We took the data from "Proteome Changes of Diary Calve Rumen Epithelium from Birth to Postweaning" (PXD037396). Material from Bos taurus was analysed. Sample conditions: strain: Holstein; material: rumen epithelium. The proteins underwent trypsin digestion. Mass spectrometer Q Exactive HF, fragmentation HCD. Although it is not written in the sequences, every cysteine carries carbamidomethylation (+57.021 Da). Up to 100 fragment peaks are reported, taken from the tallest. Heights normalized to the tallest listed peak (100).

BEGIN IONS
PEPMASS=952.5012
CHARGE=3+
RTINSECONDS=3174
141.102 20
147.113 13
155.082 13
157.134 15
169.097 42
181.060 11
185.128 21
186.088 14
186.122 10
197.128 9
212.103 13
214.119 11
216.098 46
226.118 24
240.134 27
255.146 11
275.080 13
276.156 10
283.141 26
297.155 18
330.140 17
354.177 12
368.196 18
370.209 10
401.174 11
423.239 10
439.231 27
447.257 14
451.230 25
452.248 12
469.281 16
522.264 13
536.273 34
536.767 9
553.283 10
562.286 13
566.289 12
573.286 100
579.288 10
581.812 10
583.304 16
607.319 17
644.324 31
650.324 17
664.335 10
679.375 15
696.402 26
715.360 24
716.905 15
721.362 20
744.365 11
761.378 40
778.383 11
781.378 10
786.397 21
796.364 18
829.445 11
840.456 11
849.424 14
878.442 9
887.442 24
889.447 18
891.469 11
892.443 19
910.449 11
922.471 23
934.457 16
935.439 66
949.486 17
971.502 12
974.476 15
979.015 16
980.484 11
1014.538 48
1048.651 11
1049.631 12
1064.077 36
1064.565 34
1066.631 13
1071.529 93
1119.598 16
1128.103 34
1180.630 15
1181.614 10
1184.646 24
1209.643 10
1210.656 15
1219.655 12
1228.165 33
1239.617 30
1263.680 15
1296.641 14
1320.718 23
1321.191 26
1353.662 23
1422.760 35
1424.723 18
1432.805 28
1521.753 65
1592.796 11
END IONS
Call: SQNASLQVAIADAEQRGELALKDAQTK - very high
Modifications: none | Error: +1.2 ppm | Share of listed intensity explained: 20% | Bond coverage: 13 of 26 | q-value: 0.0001 | Protein match: Keratin, type II cytoskeletal 78 (KRT78, A6QNX5) | Residues: 342-368 | Measured neutral mass: 2854.482 Da | Residues whose order the peaks leave open: S1-Q2, A11-D12, A13-K22, A24-T26
Ion assignments:
* 1014.54 = y19(2+)
* 216.10 = b2
* 1064.08 = y20(2+)
* 1128.10 = y21(2+)
* 1228.17 = y23(2+)
* 1184.65 = y22(2+)
* 1320.72 = y25(2+)
* 922.47 = y17(2+)
* 330.14 = b3
* 979.02 = y18(2+)
* 1119.60 = y21-17(2+)
* 1263.68 = y24(2+)
* 447.26 = y4
* 562.29 = y5
* 147.11 = y1
* 1219.66 = y23-17(2+)
* 829.45 = y15(2+)
* 401.17 = b4
* 878.44 = y16-17(2+)